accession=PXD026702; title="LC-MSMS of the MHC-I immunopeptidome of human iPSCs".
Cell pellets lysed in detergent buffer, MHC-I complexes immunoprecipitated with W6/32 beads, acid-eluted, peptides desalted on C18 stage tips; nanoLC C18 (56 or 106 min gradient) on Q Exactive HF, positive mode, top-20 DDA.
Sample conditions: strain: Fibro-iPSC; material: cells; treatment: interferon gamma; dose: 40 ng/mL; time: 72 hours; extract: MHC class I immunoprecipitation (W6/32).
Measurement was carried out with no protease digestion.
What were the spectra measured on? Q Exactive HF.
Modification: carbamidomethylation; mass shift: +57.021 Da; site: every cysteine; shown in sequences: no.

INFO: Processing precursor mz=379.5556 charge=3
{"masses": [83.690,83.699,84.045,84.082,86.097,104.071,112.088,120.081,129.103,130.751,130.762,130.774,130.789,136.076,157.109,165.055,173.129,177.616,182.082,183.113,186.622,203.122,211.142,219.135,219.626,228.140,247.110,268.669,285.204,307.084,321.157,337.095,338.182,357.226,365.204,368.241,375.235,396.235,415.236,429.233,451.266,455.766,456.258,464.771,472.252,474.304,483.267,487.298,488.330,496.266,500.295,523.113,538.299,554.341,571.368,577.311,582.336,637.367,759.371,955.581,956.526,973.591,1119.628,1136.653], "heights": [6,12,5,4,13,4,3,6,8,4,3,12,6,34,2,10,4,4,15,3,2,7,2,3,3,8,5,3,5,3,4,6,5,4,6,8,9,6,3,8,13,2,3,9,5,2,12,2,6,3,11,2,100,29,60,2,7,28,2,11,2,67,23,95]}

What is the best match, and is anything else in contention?
RKSQVSIRY
Reliability: 99%

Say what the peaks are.
538.299,y4
1136.653,prec
136.076,imm(Y)
637.367,y5
182.082,y1
451.266,y3
86.097,imm(L/I)
483.267,b4-NH3
500.295,b4
955.581,b8
582.336,b5-NH3
84.045,imm(Q-NH3)
285.204,b2
338.182,y2
357.226,int SIR
321.157,y2-NH3
177.616,b3-H2O++
84.082,imm(K-NH3)
112.088,imm(R-NH3)
186.622,b3++

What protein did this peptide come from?
High affinity copper uptake protein 1 (SLC31A1, O15431), residues 95 to 103.

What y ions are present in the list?
y1, y2, y3, y4 and y5.

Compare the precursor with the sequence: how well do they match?
The expected m/z is 379.5560, making the error -1.1 ppm.

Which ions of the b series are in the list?
b2, b3, b4 and b8.